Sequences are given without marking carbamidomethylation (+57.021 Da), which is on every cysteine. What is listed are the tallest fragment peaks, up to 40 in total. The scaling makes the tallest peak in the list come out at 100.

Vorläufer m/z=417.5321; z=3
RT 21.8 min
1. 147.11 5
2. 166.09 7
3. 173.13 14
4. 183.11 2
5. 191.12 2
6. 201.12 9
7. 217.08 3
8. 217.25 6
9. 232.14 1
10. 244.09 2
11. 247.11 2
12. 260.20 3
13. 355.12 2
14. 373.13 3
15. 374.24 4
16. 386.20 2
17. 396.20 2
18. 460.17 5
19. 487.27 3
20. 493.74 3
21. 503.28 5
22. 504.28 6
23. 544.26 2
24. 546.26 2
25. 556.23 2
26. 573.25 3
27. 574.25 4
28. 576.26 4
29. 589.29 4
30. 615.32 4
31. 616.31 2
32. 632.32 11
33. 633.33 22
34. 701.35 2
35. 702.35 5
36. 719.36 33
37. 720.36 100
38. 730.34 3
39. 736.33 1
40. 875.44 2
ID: VM[+15.9949]EQEWREK
Probability: 0.90
Elemental formula: C53H83N15O18S | Calculated monoisotopic mass: 1249.5761 Da | Mass error: -1.3 ppm | Matched intensity: 8% | Bond coverage: 4 of 8 | Precursor neutral mass: 1249.574 Da | Stretches of unproven order: Q4-E8
Fragment annotation:
147.11: y1
183.11: b2-CH4SO
247.11: b2
396.20: precursor-CH4SO+++
493.74: y7-H2O++
544.26: y8-CH4SO++
576.26: y8++
730.34: y5-NH3
875.44: y6

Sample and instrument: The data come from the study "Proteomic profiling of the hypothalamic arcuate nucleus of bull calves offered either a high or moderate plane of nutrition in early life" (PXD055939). Source organism: Bos taurus. Sample details: material: hypothalamic arcuate nucleus. Protein cleavage by trypsin. Precursors were fragmented using HCD; instrument: Q Exactive HF.